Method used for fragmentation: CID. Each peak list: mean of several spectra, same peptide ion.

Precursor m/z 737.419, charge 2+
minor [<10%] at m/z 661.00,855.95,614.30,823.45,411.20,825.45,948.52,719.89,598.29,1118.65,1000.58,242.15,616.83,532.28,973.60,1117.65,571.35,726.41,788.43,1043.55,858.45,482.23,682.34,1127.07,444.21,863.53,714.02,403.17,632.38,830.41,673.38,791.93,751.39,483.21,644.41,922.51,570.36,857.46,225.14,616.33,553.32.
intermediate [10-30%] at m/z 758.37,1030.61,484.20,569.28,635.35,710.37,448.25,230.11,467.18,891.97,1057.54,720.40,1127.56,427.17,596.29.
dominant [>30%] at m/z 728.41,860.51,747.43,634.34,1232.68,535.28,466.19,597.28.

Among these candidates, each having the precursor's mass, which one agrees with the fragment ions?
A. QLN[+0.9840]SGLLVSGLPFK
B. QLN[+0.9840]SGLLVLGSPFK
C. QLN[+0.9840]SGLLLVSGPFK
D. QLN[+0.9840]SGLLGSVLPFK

QLN[+0.9840]SGLLLVSGPFK, listed as C. Matches among the b and y ions: 11 for A, 12 for B, 14 for C and 11 for D.

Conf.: 0.99
Fragment ions:
b2: 242.15
b4-NH3: 427.17
b4: 444.21
y4: 448.25
b5-H2O: 483.21
b5-NH3: 484.20
y5: 535.28
b6-H2O: 596.29
b6-NH3: 597.28
b6-NH3 isotope: 598.29
b6: 614.30
y6-H2O: 616.33
y12++: 616.83
y6: 634.34
y6 isotope: 635.35
y13++: 673.38
b7-NH3: 710.37
precursor-H2O++: 728.41
y7: 747.43
b8-NH3: 823.45
y8: 860.51
b9-NH3: 922.51
y9: 973.60
y10: 1030.61
y11: 1117.65
y11 isotope: 1118.65
y12: 1232.68